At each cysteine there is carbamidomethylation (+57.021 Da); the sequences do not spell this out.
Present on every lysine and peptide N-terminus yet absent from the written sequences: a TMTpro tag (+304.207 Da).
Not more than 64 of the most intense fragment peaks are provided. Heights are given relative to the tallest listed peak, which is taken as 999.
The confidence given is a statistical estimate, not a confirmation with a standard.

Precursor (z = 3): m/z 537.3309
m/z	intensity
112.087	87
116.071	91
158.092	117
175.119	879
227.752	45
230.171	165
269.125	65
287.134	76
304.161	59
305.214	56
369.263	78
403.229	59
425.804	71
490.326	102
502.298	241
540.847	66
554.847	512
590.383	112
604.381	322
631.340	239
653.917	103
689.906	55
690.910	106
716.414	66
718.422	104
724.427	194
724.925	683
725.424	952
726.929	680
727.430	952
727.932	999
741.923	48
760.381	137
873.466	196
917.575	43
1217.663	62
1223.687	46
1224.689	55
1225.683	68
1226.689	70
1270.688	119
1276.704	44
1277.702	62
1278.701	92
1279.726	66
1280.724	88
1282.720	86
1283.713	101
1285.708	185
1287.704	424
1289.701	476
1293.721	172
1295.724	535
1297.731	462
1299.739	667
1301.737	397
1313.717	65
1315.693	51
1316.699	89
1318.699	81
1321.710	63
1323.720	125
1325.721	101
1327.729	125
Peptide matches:
1) KIEEVVER (99%)
Elemental formula: C59[13C]14H126N14[15N]4O21; Theoretical neutral mass: 1608.9696 Da; Intensity explained: 24%; Cleavages seen: 7 of 7; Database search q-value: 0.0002; Organism: Homo sapiens; Observed mass: 1608.971 Da; Order taken from the database: none
Peak assignments:
175.119  y(1)
304.161  y(2)
403.229  y(3)
502.298  y(4)
631.340  y(5)
760.381  y(6)
873.466  y(7)
369.263  b(1)++
425.804  b(2)++
490.326  b(3)++
554.847  b(4)++
604.381  b(5)++
653.917  b(6)++
158.092  y(1)-NH3
287.134  y(2)-NH3
112.087  R-NH3 immonium
305.214  cleaved tag

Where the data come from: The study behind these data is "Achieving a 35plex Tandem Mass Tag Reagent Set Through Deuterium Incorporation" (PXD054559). Species: Homo sapiens. Sample details: material: cells. Proteolysis was carried out with trypsin. These are HCD spectra.